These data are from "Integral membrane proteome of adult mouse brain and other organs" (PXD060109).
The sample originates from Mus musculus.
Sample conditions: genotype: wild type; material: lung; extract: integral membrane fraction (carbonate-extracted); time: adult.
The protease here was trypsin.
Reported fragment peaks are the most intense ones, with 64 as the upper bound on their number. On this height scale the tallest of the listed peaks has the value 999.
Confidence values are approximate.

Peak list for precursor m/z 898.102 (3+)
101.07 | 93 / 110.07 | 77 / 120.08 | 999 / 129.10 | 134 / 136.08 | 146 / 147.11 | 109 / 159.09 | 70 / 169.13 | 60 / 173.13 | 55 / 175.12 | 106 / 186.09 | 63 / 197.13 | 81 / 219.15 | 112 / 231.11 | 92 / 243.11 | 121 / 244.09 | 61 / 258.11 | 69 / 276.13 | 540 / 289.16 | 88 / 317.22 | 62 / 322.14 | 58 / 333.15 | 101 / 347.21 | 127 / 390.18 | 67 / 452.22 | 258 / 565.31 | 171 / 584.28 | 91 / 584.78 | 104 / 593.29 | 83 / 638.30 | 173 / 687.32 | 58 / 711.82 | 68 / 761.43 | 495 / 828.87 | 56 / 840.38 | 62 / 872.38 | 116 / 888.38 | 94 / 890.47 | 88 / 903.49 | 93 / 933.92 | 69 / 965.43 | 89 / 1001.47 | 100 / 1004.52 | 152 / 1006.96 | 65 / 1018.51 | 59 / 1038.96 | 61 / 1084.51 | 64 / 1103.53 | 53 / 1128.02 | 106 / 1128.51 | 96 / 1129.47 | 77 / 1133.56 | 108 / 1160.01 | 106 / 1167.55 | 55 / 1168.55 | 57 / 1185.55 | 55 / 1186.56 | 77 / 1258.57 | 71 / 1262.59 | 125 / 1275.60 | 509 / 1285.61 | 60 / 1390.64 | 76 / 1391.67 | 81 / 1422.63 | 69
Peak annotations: {"y1": 175.12, "y2": 289.16, "y3": 452.22, "y4": 565.31, "y6": 761.43, "y7": 890.47, "y8": 1004.52, "y9": 1133.56, "y10": 1262.59, "y11": 1390.64, "b7": 888.38, "b8": 1001.47, "y11-17^2": 687.32, "b9-18": 1084.51, "b10-18": 1185.55, "b10-18^2": 593.29, "internal PV-28": 169.13, "internal PV": 197.13, "internal EN": 244.09, "internal QE": 258.11, "immonium Q": 101.07, "immonium H": 110.07, "immonium F": 120.08, "immonium Y": 136.08, "b10-18 M+1": 1186.56}
Leading candidate: IFHDLDM(ox)LTTVQEENEPVIYNR - 0.99
Formula: C118H182N30O40S | Theoretical neutral mass: 2691.2850 Da | Intensity explained: 48% | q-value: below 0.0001 | Protein match: Serine beta-lactamase-like protein LACTB, mitochondrial (Lactb, Q9EP89) | Position in protein: 354-375 | Order not fixed by the main ion series: I1-M7, T9-V11, P17-V18
Probably co-isolated: AGFVGGQFWSAYM(ox)PC(cam)DTQNKDAVK, charge 3, m/z 898.41; its peaks: y1 147.11, b3 276.13, y3 317.22, y8 903.49, y9 1018.51, y11 1275.60, y12 1422.63